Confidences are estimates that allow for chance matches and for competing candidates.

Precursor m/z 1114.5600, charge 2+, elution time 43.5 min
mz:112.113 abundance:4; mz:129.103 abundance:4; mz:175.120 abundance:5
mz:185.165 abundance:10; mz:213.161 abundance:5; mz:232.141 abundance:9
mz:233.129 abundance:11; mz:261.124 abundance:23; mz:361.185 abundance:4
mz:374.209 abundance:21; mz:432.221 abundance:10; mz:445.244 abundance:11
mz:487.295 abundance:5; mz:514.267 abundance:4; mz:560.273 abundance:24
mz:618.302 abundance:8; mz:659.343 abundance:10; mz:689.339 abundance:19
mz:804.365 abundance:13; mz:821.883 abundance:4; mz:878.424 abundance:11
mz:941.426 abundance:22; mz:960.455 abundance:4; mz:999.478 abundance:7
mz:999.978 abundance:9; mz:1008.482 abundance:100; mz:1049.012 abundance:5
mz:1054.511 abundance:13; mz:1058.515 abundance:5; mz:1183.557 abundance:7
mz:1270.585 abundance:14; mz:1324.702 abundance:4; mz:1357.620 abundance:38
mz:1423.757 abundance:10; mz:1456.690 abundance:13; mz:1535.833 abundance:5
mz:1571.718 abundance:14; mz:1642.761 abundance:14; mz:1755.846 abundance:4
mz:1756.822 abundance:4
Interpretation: LVPYLADVSSEIHDAWAEGR
How sure: 99%
Mods: none
Formula: C100H150N26O32
Calculated mass: 2227.0909 Da
Share of listed intensity explained: 90%
Protein's organism: Nitratidesulfovibrio vulgaris
Measured neutral mass: 2227.105 Da
Residues the ladder does not order: L1-V2, P3-Y4
Ion assignments:
y1 175.120
y2 232.141
y3 361.185
y4 432.221
y5 618.302
y6 689.339
y7 804.365
y8 941.426
y9 1054.511
y10 1183.557
y11 1270.585
y12 1357.620
y13 1456.690
y14 1571.718
y15 1642.761
y15^2+ 821.883
y16 1755.846
y16^2+ 878.424
y18^2+ 1008.482
b2 213.161
y18-18^2+ 999.478
y18-17^2+ 999.978
y19-18^2+ 1049.012
a2 185.165
PY-28 internal 233.129
PY internal 261.124
PYL internal 374.209
PYLA internal 445.244
PYLAD internal 560.273
PYLADV internal 659.343

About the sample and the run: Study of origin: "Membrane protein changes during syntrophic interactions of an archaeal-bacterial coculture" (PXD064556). The study's record names Nitratidesulfovibrio vulgaris str. Hildenborough and Methanococcus maripaludis S2. Sample conditions: material: whole cells; medium: CCMA medium, anaerobic, 37 °C; time: stationary phase. The digest was prepared with trypsin. Recorded with HCD fragmentation (instrument: Orbitrap Exploris 480).